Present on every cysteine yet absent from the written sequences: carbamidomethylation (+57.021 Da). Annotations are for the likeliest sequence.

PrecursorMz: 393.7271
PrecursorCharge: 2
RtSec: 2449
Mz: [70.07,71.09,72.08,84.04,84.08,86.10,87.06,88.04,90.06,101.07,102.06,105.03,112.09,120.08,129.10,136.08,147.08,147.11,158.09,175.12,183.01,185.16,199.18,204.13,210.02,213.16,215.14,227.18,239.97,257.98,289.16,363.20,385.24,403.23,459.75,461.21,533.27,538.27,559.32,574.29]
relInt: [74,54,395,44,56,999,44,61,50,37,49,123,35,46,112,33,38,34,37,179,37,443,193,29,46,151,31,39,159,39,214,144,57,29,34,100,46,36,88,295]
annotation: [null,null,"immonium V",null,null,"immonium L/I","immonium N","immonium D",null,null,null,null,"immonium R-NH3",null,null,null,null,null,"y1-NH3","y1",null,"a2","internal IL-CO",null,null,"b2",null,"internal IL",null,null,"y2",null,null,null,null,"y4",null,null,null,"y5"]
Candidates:
#1 VILGDNR [good, 85%]
Modified residues: none | Chemical formula: C33H59N11O11 | Explained intensity: 68% | Cleavages seen: 4 of 6 | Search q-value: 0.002 | Protein: RcnB family protein (PA2562, Q9I0S3) | Location: 91-97 | Measured neutral mass: 785.440 Da | Residues whose order the peaks leave open: V1-I2, G4-D5

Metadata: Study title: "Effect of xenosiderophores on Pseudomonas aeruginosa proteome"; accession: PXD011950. Origin (species): Pseudomonas aeruginosa PAO1. Experimental condition: strain: PAO1; material: cell lysate; medium: iron-starvation medium. Peptides were generated by digestion with trypsin. MS/MS acquired on Q Exactive.